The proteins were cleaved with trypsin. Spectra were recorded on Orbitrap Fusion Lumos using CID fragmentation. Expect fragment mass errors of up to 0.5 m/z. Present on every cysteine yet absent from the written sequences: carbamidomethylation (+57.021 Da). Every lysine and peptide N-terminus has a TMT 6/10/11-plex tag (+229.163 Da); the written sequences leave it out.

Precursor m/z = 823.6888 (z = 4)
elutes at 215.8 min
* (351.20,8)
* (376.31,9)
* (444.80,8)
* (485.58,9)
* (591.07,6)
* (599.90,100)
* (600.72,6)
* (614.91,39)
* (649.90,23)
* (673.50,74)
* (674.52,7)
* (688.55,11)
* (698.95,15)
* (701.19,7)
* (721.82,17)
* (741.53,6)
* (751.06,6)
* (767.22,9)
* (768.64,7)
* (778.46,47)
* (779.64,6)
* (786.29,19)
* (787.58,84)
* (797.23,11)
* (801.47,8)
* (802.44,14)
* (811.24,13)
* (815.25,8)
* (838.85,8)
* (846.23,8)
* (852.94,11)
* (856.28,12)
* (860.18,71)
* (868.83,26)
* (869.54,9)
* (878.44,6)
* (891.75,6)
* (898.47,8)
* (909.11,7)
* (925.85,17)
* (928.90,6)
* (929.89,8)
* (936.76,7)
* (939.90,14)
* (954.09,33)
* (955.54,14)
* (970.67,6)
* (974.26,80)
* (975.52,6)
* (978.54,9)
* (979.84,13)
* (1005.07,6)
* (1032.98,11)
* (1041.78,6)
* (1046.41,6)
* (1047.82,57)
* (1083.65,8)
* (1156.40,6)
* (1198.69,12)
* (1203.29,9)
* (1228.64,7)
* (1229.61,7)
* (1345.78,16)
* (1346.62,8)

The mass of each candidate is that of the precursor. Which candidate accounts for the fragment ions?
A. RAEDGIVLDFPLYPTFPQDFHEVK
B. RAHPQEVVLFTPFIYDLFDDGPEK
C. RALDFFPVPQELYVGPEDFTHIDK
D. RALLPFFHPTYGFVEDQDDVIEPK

The peptide is RAEDGIVLDFPLYPTFPQDFHEVK (A).

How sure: confident
Peak annotations: 376.31 y1; 741.53 y4; 444.80 y5^2; 1228.64 y8; 614.91 y8^2; 688.55 y9^2; 787.58 y11^2; 868.83 y12^2; 925.85 y13^2; 974.26 y14^2; 649.90 y14^3; 1047.82 y15^2; 698.95 y15^3; 701.19 b4; 351.20 b4^2; 970.67 b7; 1083.65 b8; 1198.69 b9; 599.90 b9^2; 1345.78 b10; 673.50 b10^2; 721.82 b11^2; 778.46 b12^2; 860.18 b13^2; 1032.98 b16^2; 939.90 b22^3 or y22-18^3; 1346.62 b10 13C